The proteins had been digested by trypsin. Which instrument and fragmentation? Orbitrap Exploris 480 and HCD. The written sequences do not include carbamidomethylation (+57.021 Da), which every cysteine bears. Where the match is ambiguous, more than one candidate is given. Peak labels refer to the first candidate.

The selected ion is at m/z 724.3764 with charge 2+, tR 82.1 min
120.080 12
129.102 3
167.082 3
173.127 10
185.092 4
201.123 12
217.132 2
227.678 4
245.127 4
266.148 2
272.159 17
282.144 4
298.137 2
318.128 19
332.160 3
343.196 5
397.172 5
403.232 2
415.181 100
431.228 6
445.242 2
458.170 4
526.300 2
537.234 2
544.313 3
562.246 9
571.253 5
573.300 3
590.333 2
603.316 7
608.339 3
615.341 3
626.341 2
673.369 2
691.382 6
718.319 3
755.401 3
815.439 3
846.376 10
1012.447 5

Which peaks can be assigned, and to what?
* 318.13 = y3
* 415.18 = y4
* 562.25 = y5
* 201.12 = b2
* 272.16 = b3
* 343.20 = b4
* 397.17 = y4-H2O
* 608.34 = b7-H2O
* 755.40 = b8-H2O
* 173.13 = a2
* 167.08 = int. PS-H2O
* 185.09 = int. PS
* 217.13 = int. FP-CO
* 245.13 = int. FP
* 282.14 = int. PPS
* 431.23 = int. PSVF
* 544.31 = int. PSVFI
* 691.38 = int. PSVFIF
* 120.08 = immonium F

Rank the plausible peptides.
TVAAPSVFIFPPSD, almost certain, 99%